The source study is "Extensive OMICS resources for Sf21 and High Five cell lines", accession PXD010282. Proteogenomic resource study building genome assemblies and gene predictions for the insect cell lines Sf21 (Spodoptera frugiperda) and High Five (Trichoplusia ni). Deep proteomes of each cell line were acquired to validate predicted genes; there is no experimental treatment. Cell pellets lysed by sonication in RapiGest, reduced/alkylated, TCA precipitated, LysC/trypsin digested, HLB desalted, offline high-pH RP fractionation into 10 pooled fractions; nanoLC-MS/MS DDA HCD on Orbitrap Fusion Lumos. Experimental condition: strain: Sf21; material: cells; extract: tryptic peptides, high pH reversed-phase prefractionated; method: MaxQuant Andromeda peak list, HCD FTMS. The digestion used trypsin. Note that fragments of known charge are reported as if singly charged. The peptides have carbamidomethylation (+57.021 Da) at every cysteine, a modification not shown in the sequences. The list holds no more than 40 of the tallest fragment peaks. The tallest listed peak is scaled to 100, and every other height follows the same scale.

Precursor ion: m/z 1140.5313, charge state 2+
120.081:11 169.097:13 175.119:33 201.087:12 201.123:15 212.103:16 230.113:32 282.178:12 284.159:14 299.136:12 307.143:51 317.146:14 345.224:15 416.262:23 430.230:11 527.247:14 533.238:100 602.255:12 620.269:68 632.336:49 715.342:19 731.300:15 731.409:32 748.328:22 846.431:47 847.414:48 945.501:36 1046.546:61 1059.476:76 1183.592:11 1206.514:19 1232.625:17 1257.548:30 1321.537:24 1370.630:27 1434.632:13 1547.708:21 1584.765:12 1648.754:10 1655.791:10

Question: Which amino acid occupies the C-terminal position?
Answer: Lysine (K)

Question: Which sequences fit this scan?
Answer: LSTQMATLLDM(ox)PDVQSPECK (almost certain, 99%)

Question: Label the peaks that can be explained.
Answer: y2 = 307.143 | y4 = 533.238 | y5 = 620.269 | y6 = 748.328 | y9 = 1059.476 | y10 = 1206.514 | y11 = 1321.537 | y12 = 1434.632 | y13 = 1547.708 | y14 = 1648.754 | b2 = 201.123 | b4 = 430.230 | b8 = 846.431 | y5-H2O = 602.255 | y6-NH3 = 731.300 | y11-CH4SO = 1257.548 | y12-CH4SO = 1370.630 | y14-CH4SO = 1584.765 | y15-CH4SO = 1655.791 | b3-H2O = 284.159 | b7-H2O = 715.342 | int TQ-H2O = 212.103 | int TQ = 230.113 | int STQ-H2O = 299.136 | int STQ = 317.146 | int PDVQS = 527.247